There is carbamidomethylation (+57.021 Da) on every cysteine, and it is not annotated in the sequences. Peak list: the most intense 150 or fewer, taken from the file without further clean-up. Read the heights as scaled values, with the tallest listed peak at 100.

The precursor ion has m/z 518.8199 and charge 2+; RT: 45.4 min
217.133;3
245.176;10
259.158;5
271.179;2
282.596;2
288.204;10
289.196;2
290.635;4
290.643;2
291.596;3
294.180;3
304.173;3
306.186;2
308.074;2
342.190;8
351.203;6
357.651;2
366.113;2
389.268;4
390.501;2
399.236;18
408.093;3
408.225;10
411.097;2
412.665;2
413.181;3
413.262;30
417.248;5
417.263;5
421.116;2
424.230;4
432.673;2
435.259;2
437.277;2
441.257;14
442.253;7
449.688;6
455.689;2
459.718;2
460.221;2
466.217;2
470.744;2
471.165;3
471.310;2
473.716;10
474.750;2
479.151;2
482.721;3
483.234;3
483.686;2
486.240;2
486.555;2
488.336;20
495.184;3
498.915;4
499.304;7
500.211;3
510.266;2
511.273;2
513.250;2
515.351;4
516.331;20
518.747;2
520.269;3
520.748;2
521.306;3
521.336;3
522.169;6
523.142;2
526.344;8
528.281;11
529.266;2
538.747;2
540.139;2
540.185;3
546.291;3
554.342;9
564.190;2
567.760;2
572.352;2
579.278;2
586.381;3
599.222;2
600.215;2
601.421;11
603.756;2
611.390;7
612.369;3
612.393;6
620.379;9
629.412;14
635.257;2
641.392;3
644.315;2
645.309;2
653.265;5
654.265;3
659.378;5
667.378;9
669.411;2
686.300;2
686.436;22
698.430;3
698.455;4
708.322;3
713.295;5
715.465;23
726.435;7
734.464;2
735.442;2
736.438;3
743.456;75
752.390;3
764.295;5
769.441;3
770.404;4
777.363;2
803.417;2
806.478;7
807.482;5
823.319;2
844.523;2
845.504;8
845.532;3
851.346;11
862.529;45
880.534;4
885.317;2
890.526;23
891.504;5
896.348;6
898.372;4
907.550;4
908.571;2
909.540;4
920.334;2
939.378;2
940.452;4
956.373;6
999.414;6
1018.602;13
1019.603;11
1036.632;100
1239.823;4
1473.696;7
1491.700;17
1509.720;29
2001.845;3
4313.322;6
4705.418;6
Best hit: RFIVLGGFK
Reliability: 0.99
Precursor mass error: +2.2 ppm
Cleavages seen: 8 of 8
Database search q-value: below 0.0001
Annotated peaks: 294.180: y2; 304.173: b2; 351.203: y3; 389.268: a3; 408.225: y4; 417.263: b3; 488.336: a4; 499.304: b4-NH3; 516.331: b4; 521.306: y5; 601.421: a5; 620.379: y6; 629.412: b5; 669.411: b6-NH3; 686.436: b6; 715.465: a7; 726.435: b7-NH3; 743.456: b7; 862.529: a8; 880.534: y8; 890.526: b8; 1036.632: prec

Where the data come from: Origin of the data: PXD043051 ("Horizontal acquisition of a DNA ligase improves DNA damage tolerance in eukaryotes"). Sample organism: Adineta vaga. Recorded for this sample: material: whole animal soluble protein extract. Proteins were digested with trypsin. MS/MS acquired on timsTOF Pro.